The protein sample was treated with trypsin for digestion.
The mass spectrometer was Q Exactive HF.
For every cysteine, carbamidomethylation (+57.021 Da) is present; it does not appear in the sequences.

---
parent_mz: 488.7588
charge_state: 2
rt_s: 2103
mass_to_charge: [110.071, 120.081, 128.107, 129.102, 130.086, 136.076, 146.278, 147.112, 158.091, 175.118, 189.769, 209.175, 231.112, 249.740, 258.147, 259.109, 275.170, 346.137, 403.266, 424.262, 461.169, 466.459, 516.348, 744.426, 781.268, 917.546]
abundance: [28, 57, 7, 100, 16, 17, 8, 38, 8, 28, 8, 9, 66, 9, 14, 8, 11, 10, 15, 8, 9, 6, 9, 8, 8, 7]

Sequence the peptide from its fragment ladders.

Precursor: m/z 488.7588; charge: 2+; neutral mass: 975.503 Da.

y ions in order from the C-terminus, measured from water plus a proton (19.018):
y1 147.112: +128.094 = K
y2 275.170: +128.058 = Q
y3 403.266: +128.096 = K
y4 516.348: +113.082 = L/I
Delta (MH+ - last y): 460.16 = a gap, left open

b ions: N-terminus first, starting mass one proton (1.007):
b2 259.109: +258.102 = possibly E + E
b3 346.137: +87.028 = S
b4 461.169: +115.032 = D

The steps fix [gap 258.102]SDLKQK, where a mass stands for residues that they leave open. Read L as L or I.

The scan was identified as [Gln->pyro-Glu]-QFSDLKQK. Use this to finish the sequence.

The gap of 258.102 is [Gln->pyro-Glu]-QF, calculated 258.100.
Total: 975.503 Da calculated, 975.503 Da from the precursor.

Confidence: confident, 99%
Marked peaks:
  120.081 imm(F)
  129.102 y1-H2O
  130.086 y1-NH3
  147.112 y1
  231.112 a2
  258.147 y2-NH3
  259.109 b2
  275.170 y2
  346.137 b3
  403.266 y3
  461.169 b4
  516.348 y4